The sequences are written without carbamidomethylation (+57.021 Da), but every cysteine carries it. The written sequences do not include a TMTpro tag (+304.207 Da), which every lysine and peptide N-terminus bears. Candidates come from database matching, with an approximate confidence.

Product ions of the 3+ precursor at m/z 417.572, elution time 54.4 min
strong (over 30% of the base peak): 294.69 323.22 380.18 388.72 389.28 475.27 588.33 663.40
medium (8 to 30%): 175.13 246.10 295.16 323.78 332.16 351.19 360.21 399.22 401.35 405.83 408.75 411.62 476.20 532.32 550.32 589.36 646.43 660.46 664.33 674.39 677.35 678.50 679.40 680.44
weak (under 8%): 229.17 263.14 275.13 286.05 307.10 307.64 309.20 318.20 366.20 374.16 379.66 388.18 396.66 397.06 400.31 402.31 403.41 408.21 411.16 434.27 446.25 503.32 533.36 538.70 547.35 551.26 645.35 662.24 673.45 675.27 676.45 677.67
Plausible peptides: {"SASILDNAR": "99%"}
PTMs: only the fixed ones; Elemental formula: C46[13C]7H92N14[15N]2O18; Theoretical neutral mass: 1249.6951 Da; Backbone bonds with an ion: 6 of 8; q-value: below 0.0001; Protein match: DUF676 domain-containing protein (KY5_3666, A0A291QB45); Residues: 114-122; Neutral mass: 1249.694 Da; Order not fixed by the main ion series: S1-S3
Fragment matches: y(1) 175.13, y(2) 246.10, y(3) 360.21, y(4) 475.27, y(5) 588.33, y(5)^2+ 294.69, y(6)^2+ 351.19, b(3) 550.32, b(4) 663.40, b(4)^2+ 332.16, b(5)^2+ 388.72, b(7)^2+ 503.32, b(3)-H2O 532.32, b(4)-H2O 645.35, b(4)-H2O^2+ 323.22, precursor-H2O^3+ 411.62, y(4) iso1 476.20, b(3)-H2O iso1 533.36, b(3) iso1 551.26, y(5) iso1 589.36, b(4) iso1 664.33

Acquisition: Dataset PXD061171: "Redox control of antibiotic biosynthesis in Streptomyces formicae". Biological source: Streptomyces formicae. Sample details: material: whole-cell biomass; medium: SFM agar; time: 5 days growth. Proteins were digested with trypsin. Setup: Orbitrap Eclipse, CID. MS2 resolution: low (0.5 m/z tolerance).